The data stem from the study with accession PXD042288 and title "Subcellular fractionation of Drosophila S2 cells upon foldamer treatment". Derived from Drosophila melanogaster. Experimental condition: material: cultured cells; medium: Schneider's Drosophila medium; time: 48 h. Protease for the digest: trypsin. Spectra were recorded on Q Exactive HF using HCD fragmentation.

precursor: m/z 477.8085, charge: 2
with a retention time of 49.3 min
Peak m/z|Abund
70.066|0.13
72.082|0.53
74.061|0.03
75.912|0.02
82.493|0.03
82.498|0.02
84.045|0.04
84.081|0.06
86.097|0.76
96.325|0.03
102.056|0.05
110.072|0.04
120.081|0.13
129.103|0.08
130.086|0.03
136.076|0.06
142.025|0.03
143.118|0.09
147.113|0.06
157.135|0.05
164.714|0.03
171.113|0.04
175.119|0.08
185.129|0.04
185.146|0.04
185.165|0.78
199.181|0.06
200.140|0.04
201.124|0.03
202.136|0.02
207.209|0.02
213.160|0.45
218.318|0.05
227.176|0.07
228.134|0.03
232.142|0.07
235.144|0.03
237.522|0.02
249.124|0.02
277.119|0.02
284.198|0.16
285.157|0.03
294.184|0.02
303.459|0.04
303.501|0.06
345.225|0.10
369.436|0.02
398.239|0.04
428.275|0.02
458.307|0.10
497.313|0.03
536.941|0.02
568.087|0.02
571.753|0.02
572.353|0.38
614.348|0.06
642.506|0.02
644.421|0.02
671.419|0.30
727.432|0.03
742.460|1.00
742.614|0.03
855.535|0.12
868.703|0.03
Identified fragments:
742.460,y_7+
185.165,a_2+
86.097,Imm-L/I
72.082,Imm-V
213.160,b_2+
572.353,y_5+
671.419,y_6+
284.198,b_3+
855.535,y_8+
458.307,y_4+
345.225,y_3+
143.118,internal AV-CO
175.119,y_1+
227.176,internal IL
232.142,y_2+
199.181,internal IL-CO
157.135,internal LA-CO
171.113,internal AV
185.129,internal LA
200.140,internal NI-CO
398.239,internal LAVN
285.157,internal AVN
497.313,b_5+
228.134,internal NI
428.275,y_8++
First choice: VLAVNILGR [very high]
Modifications: none
Monoisotopic mass: 953.6022 Da
Error: +0.3 ppm
Matched intensity: 78%
Organism: Drosophila melanogaster
Precursor neutral mass: 953.602 Da